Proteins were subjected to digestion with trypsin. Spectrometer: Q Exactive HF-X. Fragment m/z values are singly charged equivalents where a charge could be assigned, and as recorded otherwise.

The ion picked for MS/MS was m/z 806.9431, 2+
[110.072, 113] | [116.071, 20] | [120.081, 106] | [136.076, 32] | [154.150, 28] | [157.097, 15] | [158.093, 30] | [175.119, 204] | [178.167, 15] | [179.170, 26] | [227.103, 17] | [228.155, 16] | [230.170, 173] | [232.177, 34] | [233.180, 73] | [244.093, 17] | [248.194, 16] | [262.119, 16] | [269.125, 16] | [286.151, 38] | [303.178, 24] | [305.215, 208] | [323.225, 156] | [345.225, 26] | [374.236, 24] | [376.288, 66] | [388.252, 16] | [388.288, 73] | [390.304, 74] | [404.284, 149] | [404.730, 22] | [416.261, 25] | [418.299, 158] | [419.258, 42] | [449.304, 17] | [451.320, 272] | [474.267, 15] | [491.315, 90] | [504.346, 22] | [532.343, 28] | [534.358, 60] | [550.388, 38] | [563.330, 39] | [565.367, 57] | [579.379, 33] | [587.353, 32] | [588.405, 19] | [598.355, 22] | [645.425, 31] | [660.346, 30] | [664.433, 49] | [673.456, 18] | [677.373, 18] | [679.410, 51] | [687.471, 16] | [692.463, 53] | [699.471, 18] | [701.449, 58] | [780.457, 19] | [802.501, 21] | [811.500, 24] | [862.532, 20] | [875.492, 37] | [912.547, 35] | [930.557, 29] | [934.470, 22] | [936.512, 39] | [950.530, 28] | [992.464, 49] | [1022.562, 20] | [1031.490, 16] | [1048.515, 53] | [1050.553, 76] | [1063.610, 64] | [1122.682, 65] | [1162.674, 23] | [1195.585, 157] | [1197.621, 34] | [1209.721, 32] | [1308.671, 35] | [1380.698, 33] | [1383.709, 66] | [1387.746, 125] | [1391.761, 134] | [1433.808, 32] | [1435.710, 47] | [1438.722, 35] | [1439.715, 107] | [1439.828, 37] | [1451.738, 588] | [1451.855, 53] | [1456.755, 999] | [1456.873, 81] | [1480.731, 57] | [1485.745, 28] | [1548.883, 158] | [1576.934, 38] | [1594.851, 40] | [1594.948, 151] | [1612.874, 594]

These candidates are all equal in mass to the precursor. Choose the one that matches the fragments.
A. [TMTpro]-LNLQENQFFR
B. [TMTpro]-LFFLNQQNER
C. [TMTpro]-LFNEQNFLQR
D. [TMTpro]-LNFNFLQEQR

The answer is C.

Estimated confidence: very strong, 99%
Peak labels:
y1 175.119
y2 303.178
y3 416.261
y4 563.330
y5 677.373
y7 934.470
y8 1048.515
y9 1195.585
b1 418.299
b2 565.367
b3 679.410
b5 936.512
b6 1050.553
b7 1197.621
y1-17 158.093
y2-17 286.151
y5-17 660.346
y8-17 1031.490
a1 390.304
a6 1022.562
parent 1612.874
F immonium 120.081
intact tag 305.215